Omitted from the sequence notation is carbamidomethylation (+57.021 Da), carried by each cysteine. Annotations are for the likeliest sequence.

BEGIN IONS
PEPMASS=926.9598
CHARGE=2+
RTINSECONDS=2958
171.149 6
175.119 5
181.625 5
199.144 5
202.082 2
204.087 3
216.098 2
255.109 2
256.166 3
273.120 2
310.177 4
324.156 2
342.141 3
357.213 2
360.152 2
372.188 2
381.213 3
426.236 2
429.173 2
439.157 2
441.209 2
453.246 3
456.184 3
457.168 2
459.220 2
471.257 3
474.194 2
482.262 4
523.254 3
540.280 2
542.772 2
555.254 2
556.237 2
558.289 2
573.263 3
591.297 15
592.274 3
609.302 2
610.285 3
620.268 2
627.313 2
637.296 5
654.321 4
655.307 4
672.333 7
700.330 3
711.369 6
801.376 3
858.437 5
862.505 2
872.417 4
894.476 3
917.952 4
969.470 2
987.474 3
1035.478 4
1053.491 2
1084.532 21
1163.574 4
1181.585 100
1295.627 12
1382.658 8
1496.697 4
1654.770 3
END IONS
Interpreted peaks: [(310.177, "y2"), (381.213, "y3"), (482.262, "y4"), (711.369, "y6"), (858.437, "y7"), (987.474, "y8"), (1084.532, "y9"), (542.772, "y9(2+)"), (1181.585, "y10"), (591.297, "y10(2+)"), (1295.627, "y11"), (1382.658, "y12"), (1496.697, "y13"), (1654.770, "y15"), (199.144, "b2"), (256.166, "b3"), (357.213, "b4"), (471.257, "b5"), (558.289, "b6"), (672.333, "b7"), (969.470, "y8-18"), (1163.574, "y10-18"), (453.246, "b5-18"), (540.280, "b6-18"), (654.321, "b7-18"), (655.307, "b7-17"), (171.149, "a2"), (917.952, "precursor-18(2+)"), (202.082, "int(NS)"), (216.098, "int(TN)"), (255.109, "int(GTN-18)"), (273.120, "int(GTN)"), (324.156, "int(PPE)"), (360.152, "int(GTNS)"), (372.188, "int(VGTN)"), (700.330, "int(PPEFTQ)")]
Plausible peptides:
#1 VVGTNSNPPEFTQTAYK	99%
PTMs: none; Elemental formula: C82H125N21O28; Calculated monoisotopic mass: 1851.9003 Da; Error: +2.6 ppm; Matched intensity: 77%; Backbone bonds with an ion: 13 of 16; Precursor neutral mass: 1851.905 Da

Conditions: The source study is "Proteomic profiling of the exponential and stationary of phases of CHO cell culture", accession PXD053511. Material from Cricetulus griseus was analysed. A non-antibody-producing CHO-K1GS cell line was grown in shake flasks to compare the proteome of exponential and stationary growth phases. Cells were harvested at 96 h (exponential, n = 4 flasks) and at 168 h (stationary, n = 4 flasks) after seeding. The sample: strain: CHO-K1GS (non-antibody producing); material: cell pellet; medium: CD FortiCHO with 4 mM L-glutamine; treatment: cycloheximide before harvest; dose: 100 µg/ml for 5 min; time: 96 h (exponential phase). Proteolysis was carried out with trypsin. Fragmentation: HCD; instrument: Orbitrap Eclipse.